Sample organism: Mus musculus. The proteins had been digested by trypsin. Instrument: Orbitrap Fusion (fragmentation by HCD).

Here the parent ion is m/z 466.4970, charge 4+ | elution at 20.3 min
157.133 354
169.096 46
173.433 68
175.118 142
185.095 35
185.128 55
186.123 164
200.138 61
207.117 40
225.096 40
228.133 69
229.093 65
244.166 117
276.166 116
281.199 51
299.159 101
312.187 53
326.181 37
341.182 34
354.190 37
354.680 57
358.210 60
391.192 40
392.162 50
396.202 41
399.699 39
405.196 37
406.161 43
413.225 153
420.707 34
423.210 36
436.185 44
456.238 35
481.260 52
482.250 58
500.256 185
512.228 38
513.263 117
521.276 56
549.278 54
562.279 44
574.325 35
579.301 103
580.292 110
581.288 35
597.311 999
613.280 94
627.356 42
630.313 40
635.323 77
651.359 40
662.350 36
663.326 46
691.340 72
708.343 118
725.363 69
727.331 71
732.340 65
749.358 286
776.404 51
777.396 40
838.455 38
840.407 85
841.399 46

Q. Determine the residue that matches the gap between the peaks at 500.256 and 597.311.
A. Between the peaks lies a gap of 97.055, matching proline (P), for which the residue mass is 97.053.

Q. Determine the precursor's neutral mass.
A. 1861.959 Da, which is the difference m/z − 1.00728 multiplied by 4.

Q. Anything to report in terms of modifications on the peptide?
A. Yes, the peptide has oxidation on M7.

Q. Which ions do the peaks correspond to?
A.
mz,ion
169.096,b2-NH3
175.118,y1
186.123,b2
200.138,internal-IN-CO
207.117,y3++
225.096,internal-SH
228.133,internal-IN
276.166,y2
281.199,b3-H2O
299.159,y5++
326.181,b6++
354.680,y6-NH3++
391.192,b7-NH3++
396.202,y3-NH3
399.699,b7++
413.225,y3
456.238,b8++
482.250,y4-H2O
500.256,y4
512.228,internal-NHM[Oxidation]I
513.263,b9++
579.301,y5-H2O
580.292,y5-NH3
597.311,y5
651.359,b6
708.343,y6-NH3
725.363,y6
838.455,y7

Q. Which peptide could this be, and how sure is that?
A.
1) GKLTNHM[Oxidation]INLQPSHTR, probability 99%

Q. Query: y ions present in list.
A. y1, y2, y3, y4, y5, y6 and y7.

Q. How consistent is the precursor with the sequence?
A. The m/z should be 466.4968 in theory, so the error is +0.4 ppm.

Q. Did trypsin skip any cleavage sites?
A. The count is 1, after K2.

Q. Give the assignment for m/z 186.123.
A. You are looking at b2 at m/z 186.123, which corresponds to the first 2 residues (GK), charge 1+.